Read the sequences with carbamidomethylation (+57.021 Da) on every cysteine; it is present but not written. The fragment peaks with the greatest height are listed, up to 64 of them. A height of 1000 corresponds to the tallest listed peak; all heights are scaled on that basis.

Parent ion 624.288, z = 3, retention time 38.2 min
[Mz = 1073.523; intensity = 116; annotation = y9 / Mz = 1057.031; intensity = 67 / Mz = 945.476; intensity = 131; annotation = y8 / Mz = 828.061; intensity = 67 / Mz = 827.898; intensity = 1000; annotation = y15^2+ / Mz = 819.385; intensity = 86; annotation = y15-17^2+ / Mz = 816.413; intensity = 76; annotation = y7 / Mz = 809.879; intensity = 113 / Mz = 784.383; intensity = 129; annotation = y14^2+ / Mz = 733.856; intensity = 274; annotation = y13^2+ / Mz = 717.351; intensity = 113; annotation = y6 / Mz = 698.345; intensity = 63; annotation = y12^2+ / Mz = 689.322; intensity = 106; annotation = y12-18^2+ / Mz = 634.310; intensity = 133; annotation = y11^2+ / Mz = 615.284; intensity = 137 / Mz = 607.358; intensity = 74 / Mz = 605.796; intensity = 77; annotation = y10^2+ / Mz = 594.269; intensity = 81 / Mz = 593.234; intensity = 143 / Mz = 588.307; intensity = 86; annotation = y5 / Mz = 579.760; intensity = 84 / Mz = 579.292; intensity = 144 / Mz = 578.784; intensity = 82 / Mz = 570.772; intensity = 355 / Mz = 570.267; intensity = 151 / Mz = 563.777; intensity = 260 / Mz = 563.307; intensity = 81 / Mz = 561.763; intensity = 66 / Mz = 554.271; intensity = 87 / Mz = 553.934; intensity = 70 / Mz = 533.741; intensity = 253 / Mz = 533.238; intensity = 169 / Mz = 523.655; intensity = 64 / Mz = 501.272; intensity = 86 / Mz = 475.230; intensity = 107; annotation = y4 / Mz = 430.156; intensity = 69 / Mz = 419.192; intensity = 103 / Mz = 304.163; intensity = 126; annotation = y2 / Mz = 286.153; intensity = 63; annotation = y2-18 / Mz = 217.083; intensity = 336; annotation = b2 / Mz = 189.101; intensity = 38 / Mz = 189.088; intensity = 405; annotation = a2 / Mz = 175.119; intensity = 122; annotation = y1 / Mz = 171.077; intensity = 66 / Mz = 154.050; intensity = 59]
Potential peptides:
* SESTAQGHQEVEINGER (secure)
Backbone bonds with an ion: 14 of 16; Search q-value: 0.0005; Neutral mass: 1869.842 Da; Residues the ladder does not order: S1-E2, N14-G15

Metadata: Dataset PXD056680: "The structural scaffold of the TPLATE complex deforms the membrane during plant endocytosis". Organism: Arabidopsis thaliana. The digestion used trypsin.